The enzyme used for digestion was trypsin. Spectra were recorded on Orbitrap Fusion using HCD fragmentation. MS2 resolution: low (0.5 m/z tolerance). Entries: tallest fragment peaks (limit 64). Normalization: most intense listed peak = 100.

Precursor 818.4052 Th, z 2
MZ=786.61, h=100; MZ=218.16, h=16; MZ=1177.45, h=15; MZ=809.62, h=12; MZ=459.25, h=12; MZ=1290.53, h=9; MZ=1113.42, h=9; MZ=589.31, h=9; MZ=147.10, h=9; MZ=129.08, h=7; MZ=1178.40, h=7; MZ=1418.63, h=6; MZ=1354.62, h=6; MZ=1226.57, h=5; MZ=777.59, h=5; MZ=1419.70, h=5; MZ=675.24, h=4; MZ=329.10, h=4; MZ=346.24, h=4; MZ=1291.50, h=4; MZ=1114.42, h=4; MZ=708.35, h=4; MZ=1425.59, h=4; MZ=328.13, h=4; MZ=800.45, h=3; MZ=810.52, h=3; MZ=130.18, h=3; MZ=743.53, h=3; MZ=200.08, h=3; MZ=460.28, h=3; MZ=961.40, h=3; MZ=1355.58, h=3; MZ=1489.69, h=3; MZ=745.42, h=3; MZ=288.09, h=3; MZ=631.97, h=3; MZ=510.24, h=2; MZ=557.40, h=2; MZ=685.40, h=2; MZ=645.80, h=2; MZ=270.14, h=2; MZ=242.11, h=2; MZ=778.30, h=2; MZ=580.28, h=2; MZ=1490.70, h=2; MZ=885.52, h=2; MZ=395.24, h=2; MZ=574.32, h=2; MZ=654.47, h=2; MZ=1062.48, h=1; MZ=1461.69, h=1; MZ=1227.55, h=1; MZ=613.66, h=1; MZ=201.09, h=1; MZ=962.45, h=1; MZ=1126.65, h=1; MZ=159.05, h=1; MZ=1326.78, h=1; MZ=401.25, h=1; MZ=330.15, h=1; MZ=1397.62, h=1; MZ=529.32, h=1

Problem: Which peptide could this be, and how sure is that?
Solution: ASELQRM[Oxidation]ETDLQAK - firm

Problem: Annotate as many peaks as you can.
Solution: y2 218.16, b10 1177.45, precursor-H2O++ 809.62, y4 459.25, b11 1290.53, b10++ 589.31, y1 147.10, y1-H2O 129.08, b10 iso1 1178.40, b12 1418.63, b12 iso1 1419.70, y6 675.24, y3-NH3 329.10, y3 346.24, b11 iso1 1291.50, y3-H2O 328.13, y2-H2O 200.08, y4 iso1 460.28, b8 961.40, b13 1489.69, b13++ 745.42, b3 288.09, y5-NH3 557.40, b6 685.40, b11++ 645.80, b3-H2O 270.14, b13 iso1 1490.70, y5 574.32, b9 1062.48, b8 iso1 962.45, b2 159.05

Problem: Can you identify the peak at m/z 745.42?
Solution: The ion observed at m/z 745.42 is b13++. It represents the first 13 residues (ASELQRMETDLQA), charge 2+.

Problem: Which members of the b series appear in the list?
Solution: b2, b3, b6, b8, b9, b10, b11, b12 and b13.

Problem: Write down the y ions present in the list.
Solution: y1, y2, y3, y4, y5 and y6.

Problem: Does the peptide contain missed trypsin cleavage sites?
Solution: 1, namely after R6.